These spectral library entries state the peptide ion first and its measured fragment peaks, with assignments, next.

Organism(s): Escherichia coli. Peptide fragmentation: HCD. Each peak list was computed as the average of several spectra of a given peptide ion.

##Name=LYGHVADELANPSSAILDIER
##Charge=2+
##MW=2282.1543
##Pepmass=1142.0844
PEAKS
136.076 (4) "Imm-Y"
167.093 (23) "int GH-28"
175.119 (25) "y1"
178.134 (10)
195.088 (18) "int GH"
206.129 (9)
209.140 (6) "int HV-28"
237.134 (10) "int HV"
294.156 (15) "int GHV"
304.162 (8) "y2"
365.193 (5) "int GHVA"
386.145 (4)
407.239 (5)
417.245 (42) "y3"
443.240 (35) "a4"
471.236 (57) "b4"
480.222 (7)
525.283 (5)
532.273 (15) "y4"
542.310 (38)
571.307 (17)
609.264 (5)
613.344 (7)
642.345 (8)
645.358 (16) "y5"
722.346 (7)
745.421 (7)
756.372 (22) "b7"
758.439 (9) "y6"
793.388 (6)
829.479 (9) "y7"
850.404 (5)
857.416 (7)
867.407 (5) "b8-18"
886.418 (11)
915.526 (4)
916.508 (10) "y8"
970.494 (9) "a9"
976.008 (8)
980.479 (4) "b9-18"
998.490 (21) "b9"
1004.008 (7) "y19^2"
1004.516 (10) "y19^2 iso1"
1069.532 (21) "b10"
1100.596 (100) "y10"
1125.602 (6)
1133.583 (13) "parent-17^2"
1183.577 (26) "b11"
1214.640 (45) "y11"
1285.676 (41) "y12"
1398.756 (22) "y13"
1510.796 (5)
1527.802 (21) "y14"
1642.824 (21) "y15"
1713.871 (51) "y16"
1812.941 (20) "y17"
Confidence: 99%

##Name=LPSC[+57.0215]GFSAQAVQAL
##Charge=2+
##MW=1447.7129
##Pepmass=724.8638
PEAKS
100.112 (41)
101.071 (62) "Imm-Q"
104.053 (11)
110.072 (28)
120.081 (70) "Imm-F"
124.537 (28)
124.555 (25)
129.066 (11)
129.102 (21)
130.087 (10)
132.102 (79) "y1"
136.076 (26)
143.118 (68)
147.113 (17)
154.097 (9)
155.081 (21)
157.133 (12)
169.097 (14)
171.113 (31)
172.108 (23)
175.119 (15)
182.092 (19)
183.149 (10) "a2"
201.123 (10)
203.139 (42) "y2"
207.113 (24)
211.144 (11) "b2"
228.134 (51)
235.119 (16)
237.134 (25)
287.135 (12) "int SAQ"
301.783 (74)
313.187 (76) "y3-18"
314.170 (17) "y3-17"
331.198 (19) "y3"
345.224 (16)
352.161 (68)
401.681 (21)
437.250 (14)
465.245 (62)
474.716 (32)
488.307 (32)
510.234 (37)
521.218 (11)
549.213 (19) "int PSC[+57.0215]GF"
574.294 (11)
578.329 (42)
636.241 (8) "int PSC[+57.0215]GFS"
662.296 (22) "b6"
687.378 (14)
707.279 (9)
731.317 (13) "b7-18"
749.328 (22) "b7"
802.352 (9) "b8-18"
820.363 (35) "b8"
835.342 (17)
837.386 (11)
906.376 (19)
948.424 (60) "b9"
991.465 (8) "a10"
1001.450 (13) "b10-18"
1005.448 (11)
1019.461 (100) "b10"
1118.527 (25) "b11"
Confidence: 99%

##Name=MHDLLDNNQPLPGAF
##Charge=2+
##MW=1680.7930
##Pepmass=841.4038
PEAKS
120.081 (13) "Imm-F"
127.087 (7) "int PG-28"
129.102 (7)
130.087 (3)
133.043 (4)
136.076 (10)
147.113 (7)
155.082 (49) "int PG"
166.086 (20) "y1"
175.120 (5)
183.149 (7)
187.071 (3)
198.124 (8)
213.160 (5)
217.081 (3)
219.150 (3)
227.123 (5)
227.176 (4) "int LL"
237.123 (15) "y2"
242.150 (4)
244.130 (6)
269.106 (11) "b2"
286.138 (8)
294.145 (8) "y3"
301.114 (7)
345.193 (4)
355.125 (3)
373.189 (4) "y4-18"
384.134 (13) "b3"
391.198 (100) "y4"
391.250 (3)
394.172 (3)
469.231 (4)
477.212 (5) "b8^2"
479.264 (3) "int HDLL"
497.220 (13) "b4"
504.277 (3) "y5"
541.240 (4) "b9^2"
594.278 (3)
601.333 (4) "y6"
610.300 (10) "b5"
630.349 (12)
707.343 (3)
725.332 (9) "b6"
839.373 (6) "b7"
936.396 (4) "b8-17"
953.416 (11) "b8"
970.449 (5)
1047.448 (4)
1063.475 (4)
1064.443 (12) "b9-17"
1081.479 (25) "b9"
1178.520 (4) "b10"
1263.611 (5) "a11"
1274.593 (5) "b11-17"
1291.611 (10) "b11"
Confidence: 99%